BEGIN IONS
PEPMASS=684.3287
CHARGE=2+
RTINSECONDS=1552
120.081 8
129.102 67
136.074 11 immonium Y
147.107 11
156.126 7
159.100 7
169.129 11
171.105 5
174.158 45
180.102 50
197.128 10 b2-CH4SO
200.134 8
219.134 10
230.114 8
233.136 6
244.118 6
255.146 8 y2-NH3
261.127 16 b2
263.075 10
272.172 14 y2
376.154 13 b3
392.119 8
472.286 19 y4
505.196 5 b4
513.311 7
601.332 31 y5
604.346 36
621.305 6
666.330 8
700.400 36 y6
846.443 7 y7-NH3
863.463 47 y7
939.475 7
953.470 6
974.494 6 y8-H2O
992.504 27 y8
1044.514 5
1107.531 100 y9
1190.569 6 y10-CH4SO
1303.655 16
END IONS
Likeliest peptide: LM(ox)DEYVESLPR [confident, 99%]
Mods: oxidation on M2
Bonds covered: 7 of 10
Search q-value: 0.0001
Observed mass: 1366.643 Da

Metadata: Protease: trypsin.